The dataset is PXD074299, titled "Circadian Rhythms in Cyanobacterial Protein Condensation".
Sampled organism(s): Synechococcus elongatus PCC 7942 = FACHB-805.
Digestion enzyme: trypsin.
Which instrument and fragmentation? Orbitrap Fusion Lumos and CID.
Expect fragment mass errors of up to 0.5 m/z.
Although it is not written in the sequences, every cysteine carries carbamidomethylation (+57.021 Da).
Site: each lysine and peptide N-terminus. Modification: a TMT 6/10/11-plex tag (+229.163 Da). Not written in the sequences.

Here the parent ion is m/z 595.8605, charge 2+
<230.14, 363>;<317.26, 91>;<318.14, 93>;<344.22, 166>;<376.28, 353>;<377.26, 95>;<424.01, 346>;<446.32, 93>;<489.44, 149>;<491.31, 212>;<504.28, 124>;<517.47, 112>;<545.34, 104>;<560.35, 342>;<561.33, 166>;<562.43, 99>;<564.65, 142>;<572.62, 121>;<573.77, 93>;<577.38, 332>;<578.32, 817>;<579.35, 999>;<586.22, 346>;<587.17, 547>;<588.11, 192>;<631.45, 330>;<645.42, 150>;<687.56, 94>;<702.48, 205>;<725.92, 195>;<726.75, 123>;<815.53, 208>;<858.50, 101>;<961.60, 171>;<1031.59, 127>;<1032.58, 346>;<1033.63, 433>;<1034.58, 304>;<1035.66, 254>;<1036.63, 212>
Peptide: SNEAALK
Confidence: high
Lower-ranked matches: nothing close
Molecular formula: C46[13C]8H93N11[15N]2O16 | Theoretical neutral mass: 1189.7072 Da | Error: -0.7 ppm | Share of listed intensity explained: 26% | Cleavages seen: 4 of 6 | Species: Synechococcus elongatus | Order taken from the database: N2-E3
Marked peaks:
376.28 y1
489.44 y2
631.45 y4
317.26 b1
560.35 b3
702.48 b5
815.53 b6
587.17 prec-H2O 2+
377.26 y1 isotope
561.33 b3 isotope